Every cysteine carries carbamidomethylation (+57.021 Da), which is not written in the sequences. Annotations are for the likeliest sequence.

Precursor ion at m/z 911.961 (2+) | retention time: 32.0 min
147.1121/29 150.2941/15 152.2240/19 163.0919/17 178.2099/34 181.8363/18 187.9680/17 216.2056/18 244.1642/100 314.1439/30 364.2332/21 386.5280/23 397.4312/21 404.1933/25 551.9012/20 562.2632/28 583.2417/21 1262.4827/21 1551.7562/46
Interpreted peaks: 147.1121: y1; 244.1642: y2; 404.1933: y3; 562.2632: y5; 314.1439: b3
Shortlist:
1) ANQFLADRFVVGTCPK: fairly confident, 90%
Elemental formula: C81H127N23O23S
Explained intensity: 40%
Backbone bonds with an ion: 5 of 15
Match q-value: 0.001
Taxon: Flavobacterium johnsoniae
Precursor neutral mass: 1821.907 Da

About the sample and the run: The sample under study is from Flavobacterium johnsoniae UW101. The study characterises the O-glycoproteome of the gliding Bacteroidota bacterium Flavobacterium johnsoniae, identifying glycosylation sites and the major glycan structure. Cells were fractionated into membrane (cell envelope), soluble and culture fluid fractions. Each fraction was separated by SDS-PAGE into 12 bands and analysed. Sample details: strain: UW101; material: soluble fraction; extract: SDS-PAGE gel bands, trypsin digest. Enzyme used for proteolysis: trypsin. Acquisition was done on Orbitrap Fusion Lumos.